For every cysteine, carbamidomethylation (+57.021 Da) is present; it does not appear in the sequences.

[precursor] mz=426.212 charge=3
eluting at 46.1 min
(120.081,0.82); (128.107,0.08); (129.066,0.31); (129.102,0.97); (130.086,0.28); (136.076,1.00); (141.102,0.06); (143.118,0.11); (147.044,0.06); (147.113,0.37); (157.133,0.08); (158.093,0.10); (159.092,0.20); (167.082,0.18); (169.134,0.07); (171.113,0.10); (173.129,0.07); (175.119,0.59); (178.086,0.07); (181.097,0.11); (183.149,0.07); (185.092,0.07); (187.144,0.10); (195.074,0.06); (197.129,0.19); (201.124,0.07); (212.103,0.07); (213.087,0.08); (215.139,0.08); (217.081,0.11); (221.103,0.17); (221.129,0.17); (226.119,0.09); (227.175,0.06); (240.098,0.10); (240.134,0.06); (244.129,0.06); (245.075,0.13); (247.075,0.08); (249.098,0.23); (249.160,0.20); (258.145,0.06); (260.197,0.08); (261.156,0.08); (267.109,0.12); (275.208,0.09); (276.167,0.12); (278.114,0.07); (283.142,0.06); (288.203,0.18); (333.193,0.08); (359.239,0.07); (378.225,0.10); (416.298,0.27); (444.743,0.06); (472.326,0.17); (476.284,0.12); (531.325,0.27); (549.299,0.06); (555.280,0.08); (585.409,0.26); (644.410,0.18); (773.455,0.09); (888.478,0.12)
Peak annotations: y1 +R at 175.119; y2 +L at 288.203; y3 +K at 416.298; y4 +D at 531.325; y5 +L at 644.410; y6 +E at 773.455; y7 +D at 888.478; y7^2+ at 444.743; y1-NH3 at 158.093; y6-H2O^2+ at 378.225; b2-H2O at 240.098
Top candidate: EQMDELDKLR (almost certain)
Chemical formula: C52H89N15O20S
Theoretical neutral mass: 1275.6129 Da
Explained intensity: 19%
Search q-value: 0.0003
Source protein: Precorrin-4 C11-methyltransferase (cobM, Q73Q30)
Residues: 89-98
Species: Treponema denticola
Measured neutral mass: 1275.614 Da
Order not shown by the fragments: E1-M3

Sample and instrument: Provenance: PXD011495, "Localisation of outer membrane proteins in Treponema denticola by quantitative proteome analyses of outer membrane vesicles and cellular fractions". Origin (species): Treponema denticola ATCC 35405. Sample details: strain: ATCC 35405. Proteins were proteolysed with trypsin. Instrument = Q Exactive; fragmentation = HCD.